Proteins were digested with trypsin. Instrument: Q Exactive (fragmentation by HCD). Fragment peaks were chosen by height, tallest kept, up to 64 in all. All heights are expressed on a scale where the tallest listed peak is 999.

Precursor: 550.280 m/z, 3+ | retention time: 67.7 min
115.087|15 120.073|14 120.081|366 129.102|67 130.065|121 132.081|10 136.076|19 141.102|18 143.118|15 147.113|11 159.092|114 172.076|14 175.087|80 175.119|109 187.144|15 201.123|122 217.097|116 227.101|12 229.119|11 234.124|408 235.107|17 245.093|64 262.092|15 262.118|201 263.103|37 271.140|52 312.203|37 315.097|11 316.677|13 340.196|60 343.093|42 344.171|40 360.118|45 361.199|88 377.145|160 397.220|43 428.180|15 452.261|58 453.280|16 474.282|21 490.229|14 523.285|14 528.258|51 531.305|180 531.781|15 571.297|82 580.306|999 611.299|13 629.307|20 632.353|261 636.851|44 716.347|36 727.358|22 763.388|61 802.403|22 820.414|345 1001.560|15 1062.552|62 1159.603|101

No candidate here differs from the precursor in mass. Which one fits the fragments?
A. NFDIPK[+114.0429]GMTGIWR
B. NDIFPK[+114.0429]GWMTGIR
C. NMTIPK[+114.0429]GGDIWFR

Option A. Number of matched b and y ions: 16 for A, 8 for B and 2 for C.

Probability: 0.99
Assignments: F immonium (120.081), W immonium (159.092), y(1) (175.119), int. DI-CO (201.123), int. DI (229.119), a(2) (234.124), int. FD-CO (235.107), b(2)-NH3 (245.093), b(2) (262.118), int. FD (263.103), int. PK[+114.0429]-CO (312.203), y(5)²⁺ (316.677), int. PK[+114.0429] (340.196), y(2)-NH3 (344.171), b(3)-NH3 (360.118), y(2) (361.199), b(3) (377.145), int. PK[+114.0429]G (397.220), int. IPK[+114.0429] (453.280), y(3) (474.282), b(4) (490.229), int. PK[+114.0429]GM (528.258), y(4) (531.305), y(8)²⁺ (531.781), y(9)-H2O²⁺ (571.297), y(9)²⁺ (580.306), int. PK[+114.0429]GMT (629.307), y(5) (632.353), y(10)²⁺ (636.851), y(6) (763.388), y(7)-H2O (802.403), y(7) (820.414), y(8) (1062.552), y(9) (1159.603)